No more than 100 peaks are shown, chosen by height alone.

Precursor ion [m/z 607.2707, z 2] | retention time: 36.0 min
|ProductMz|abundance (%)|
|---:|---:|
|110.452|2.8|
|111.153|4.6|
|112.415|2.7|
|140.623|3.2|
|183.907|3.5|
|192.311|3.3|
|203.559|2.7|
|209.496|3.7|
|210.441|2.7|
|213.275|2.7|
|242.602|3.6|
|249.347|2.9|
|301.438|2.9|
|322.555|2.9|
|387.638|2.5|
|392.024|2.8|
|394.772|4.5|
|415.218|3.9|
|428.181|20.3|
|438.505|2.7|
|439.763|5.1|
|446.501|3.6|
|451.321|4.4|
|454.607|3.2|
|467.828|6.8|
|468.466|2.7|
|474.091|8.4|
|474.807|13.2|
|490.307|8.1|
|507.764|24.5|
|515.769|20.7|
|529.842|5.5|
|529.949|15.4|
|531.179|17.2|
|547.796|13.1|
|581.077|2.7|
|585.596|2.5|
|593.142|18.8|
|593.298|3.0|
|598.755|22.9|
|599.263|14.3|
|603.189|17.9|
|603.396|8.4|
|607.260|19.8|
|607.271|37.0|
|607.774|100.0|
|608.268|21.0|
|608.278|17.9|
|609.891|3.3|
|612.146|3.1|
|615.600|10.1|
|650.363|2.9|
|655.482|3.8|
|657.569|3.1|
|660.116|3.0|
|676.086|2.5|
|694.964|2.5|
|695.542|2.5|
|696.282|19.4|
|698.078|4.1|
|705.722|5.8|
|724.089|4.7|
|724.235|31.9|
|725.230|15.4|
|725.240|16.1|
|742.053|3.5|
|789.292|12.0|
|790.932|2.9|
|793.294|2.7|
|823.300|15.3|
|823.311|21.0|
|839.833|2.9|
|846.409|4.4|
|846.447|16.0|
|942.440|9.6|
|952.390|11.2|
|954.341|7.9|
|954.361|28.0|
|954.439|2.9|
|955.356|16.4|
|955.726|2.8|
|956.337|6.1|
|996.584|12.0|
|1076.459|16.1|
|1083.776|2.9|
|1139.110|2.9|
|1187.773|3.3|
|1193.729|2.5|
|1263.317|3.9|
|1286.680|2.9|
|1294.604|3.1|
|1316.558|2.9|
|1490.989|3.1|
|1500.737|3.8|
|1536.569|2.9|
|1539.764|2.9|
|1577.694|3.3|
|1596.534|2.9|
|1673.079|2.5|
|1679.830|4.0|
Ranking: {"HDDY[Phospho]LVMLK": "firm, 99%"}
Modifications: phosphorylation on Y4
Formula: C51H81N12O18PS
Calculated monoisotopic mass: 1212.5250 Da
Precursor error: +1.5 ppm
Intensity explained: 22%
Protein match: RNA transcription, translation and transport factor protein (RTRAF, Q9Y224)
Location: 146-154
Precursor neutral mass: 1212.527 Da
Order not shown by the fragments: L8-K9
Fragment ions: 490.31 = y4 | 593.14 = b4-H2O | 598.76 = prec-NH3^2 | 599.26 = prec-NH3^2+i | 603.40 = y5 | 607.27 = prec^2 | 724.24 = b5 | 725.24 = b5+i | 823.30 = b6 | 846.41 = y6 | 954.34 = b7 | 1076.46 = y8

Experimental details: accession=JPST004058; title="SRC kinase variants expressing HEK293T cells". Sample from Homo sapiens. Enzyme used for proteolysis: trypsin.